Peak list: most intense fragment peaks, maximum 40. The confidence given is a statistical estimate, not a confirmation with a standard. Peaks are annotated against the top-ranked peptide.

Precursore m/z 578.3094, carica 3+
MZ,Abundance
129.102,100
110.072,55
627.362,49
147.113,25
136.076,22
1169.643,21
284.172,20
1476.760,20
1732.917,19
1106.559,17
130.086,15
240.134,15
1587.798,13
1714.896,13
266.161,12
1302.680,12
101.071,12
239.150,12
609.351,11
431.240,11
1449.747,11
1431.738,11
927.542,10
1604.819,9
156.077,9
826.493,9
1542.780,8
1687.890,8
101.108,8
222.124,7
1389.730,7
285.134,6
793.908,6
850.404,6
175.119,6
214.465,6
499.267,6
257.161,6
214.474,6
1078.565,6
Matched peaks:
147.113 → y1
284.172 → y2
431.240 → y3
826.493 → y6
927.542 → y7
1169.643 → y10
1389.730 → y12
1476.760 → y13
1604.819 → y14
257.161 → b2
1302.680 → b12
1449.747 → b13
793.908 → b14(2+)
129.102 → y1-H2O
130.086 → y1-NH3
266.161 → y2-H2O
1587.798 → y14-NH3
239.150 → b2-H2O
240.134 → b2-NH3
1431.738 → b13-H2O
101.108 → a1
1732.917 → p
285.134 → int. FH
101.071 → immonium Q
110.072 → immonium H
136.076 → immonium Y
Sequence: KQSGYGGQTK[+57.0215]PIFHK - leaning, 70%
Observed mass: 1731.906 Da

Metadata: Taxon: Nicotiana benthamiana. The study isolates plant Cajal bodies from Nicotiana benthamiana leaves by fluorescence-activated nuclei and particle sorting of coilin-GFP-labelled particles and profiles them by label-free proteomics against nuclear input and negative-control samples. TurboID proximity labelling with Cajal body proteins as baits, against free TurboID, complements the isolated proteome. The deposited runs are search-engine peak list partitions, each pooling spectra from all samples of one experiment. Sample conditions: material: leaf; extract: streptavidin-enriched biotinylated proteins; treatment: biotin labelling; method: Q Exactive HF, top7; pooled peak list. The digesting enzyme was trypsin. Peaks come from MaxQuant's processed lists, in which most multiply charged fragments are given as 1+.